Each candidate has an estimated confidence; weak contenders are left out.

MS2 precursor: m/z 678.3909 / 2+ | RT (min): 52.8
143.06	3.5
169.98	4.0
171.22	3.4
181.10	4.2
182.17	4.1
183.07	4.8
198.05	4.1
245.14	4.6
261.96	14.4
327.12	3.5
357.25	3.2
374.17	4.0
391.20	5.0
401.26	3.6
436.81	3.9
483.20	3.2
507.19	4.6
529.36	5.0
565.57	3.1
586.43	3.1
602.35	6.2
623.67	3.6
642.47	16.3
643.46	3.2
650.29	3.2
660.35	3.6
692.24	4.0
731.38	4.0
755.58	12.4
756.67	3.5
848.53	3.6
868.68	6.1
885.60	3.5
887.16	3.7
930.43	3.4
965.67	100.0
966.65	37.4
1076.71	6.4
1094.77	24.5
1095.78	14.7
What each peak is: 245.14: b2-NH3, 261.96: b2, 374.17: b3-NH3, 391.20: b3, 401.26: y3, 529.36: y4, 642.47: y5, 643.46: y5+i, 755.58: y6, 756.67: y6+i, 868.68: y7, 965.67: y8, 966.65: y8+i, 1076.71: y9-H2O, 1094.77: y9, 1095.78: y9+i
Match: NM[Oxidation]EPLLLQILR [secure, 99%]
Chemical formula: C60H106N16O17S
Explained intensity: 74%
Bond coverage: 7 of 10
Measured neutral mass: 1354.767 Da

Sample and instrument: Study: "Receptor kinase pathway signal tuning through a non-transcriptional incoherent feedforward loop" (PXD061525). The sample under study is from Arabidopsis thaliana. Anti-GFP immunoprecipitation of MAKR5-GFP, SDS-PAGE, in-gel trypsin digestion (5 lane slices for shotgun, or MAKR5 band for phospho analysis); nano-LC C18 on an Orbitrap Fusion, DDA top speed, HCD, ion-trap MS2. Conditions of this sample: treatment: CLE45 peptide; material: roots; dose: 20 nM; time: 3 h treatment; extract: anti-GFP immunoprecipitate, gel lane 15-250 kDa. Digestion was done with trypsin. Acquisition was done on Orbitrap Fusion. Low-resolution MS/MS; allow 0.5 m/z on fragment masses.